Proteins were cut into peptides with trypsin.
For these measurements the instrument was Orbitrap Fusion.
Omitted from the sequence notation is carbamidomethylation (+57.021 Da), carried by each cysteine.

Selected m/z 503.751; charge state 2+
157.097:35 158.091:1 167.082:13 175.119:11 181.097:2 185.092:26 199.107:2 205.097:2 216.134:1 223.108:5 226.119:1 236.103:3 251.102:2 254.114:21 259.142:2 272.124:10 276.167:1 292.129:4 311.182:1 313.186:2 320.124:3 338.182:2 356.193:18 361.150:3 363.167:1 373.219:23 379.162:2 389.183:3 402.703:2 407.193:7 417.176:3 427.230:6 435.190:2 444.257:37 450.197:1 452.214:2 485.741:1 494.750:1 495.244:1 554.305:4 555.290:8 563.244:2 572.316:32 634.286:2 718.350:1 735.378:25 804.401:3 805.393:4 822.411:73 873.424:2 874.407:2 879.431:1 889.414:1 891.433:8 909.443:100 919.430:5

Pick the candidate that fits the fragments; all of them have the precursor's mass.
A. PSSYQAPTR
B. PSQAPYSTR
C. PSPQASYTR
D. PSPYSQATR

The peptide is PSSYQAPTR (A).

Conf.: high
Marked peaks:
| m/z | ion |
|---|---|
| 909.44 | y8 |
| 822.41 | y7 |
| 444.26 | y4 |
| 157.10 | a2 |
| 572.32 | y5 |
| 185.09 | b2 |
| 735.38 | y6 |
| 373.22 | y3 |
| 254.11 | b3-H2O |
| 356.19 | y3-NH3 |
| 167.08 | b2-H2O |
| 175.12 | y1 |
| 272.12 | b3 |
| 555.29 | y5-NH3 |
| 891.43 | y8-H2O |
| 407.19 | a4 |
| 427.23 | y4-NH3 |
| 223.11 | internal SY-CO |
| 292.13 | internal YQ |
| 554.31 | y5-H2O |
| 804.40 | y7-H2O |
| 417.18 | b4-H2O |
| 361.15 | internal SYQ-H2O |
| 402.70 | y7-H2O++ |
| 379.16 | internal SYQ |
| 435.19 | b4 |
| 563.24 | b5 |
| 199.11 | internal PT |
| 251.10 | internal SY |
| 181.10 | internal PT-H2O |
| 259.14 | y2-NH3 |
| 634.29 | b6 |
| 276.17 | y2 |
| 363.17 | internal YQA |
| 718.35 | y6-NH3 |
| 494.75 | precursor-H2O++ |
| 450.20 | internal SYQA |
| 158.09 | y1-NH3 |